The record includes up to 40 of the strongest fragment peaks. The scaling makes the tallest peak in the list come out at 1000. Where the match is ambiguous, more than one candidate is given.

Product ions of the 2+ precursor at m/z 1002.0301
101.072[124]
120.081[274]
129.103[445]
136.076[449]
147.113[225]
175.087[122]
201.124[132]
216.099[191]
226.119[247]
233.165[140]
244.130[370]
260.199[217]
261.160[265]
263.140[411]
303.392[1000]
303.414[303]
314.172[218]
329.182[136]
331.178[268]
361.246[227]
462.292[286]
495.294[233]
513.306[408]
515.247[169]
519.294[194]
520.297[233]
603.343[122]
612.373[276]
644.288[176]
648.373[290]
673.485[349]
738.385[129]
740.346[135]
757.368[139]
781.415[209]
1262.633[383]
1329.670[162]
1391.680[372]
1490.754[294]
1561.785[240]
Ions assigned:
| m/z | ion |
|---|---|
| 129.103 | y1-H2O |
| 147.113 | y1 |
| 260.199 | y2 |
| 314.172 | b3 |
| 361.246 | y3 |
| 462.292 | y4 |
| 495.294 | b5-H2O |
| 513.306 | b5 |
| 612.373 | b6 |
| 648.373 | y5 |
| 1262.633 | y11 |
| 1391.680 | y12 |
| 1490.754 | y13 |
| 1561.785 | y14 |
Candidates, best first:
1) VVDKAVENGENSLWTTLK, probability 0.99
Mods: none
Formula: C88H143N23O30
Theoretical neutral mass: 2002.0371 Da
Share of listed intensity explained: 39%
Bonds covered: 10 of 17
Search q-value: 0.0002
Protein match: MICOS complex subunit Mic60 (Mitofilin, P91928)
Organism: Drosophila melanogaster
Residues whose order the peaks leave open: V1-D3, N8-L13

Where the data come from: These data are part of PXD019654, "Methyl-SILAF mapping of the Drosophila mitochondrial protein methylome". Organism of origin: Drosophila melanogaster. Protease for the digest: trypsin. Fragmentation = HCD.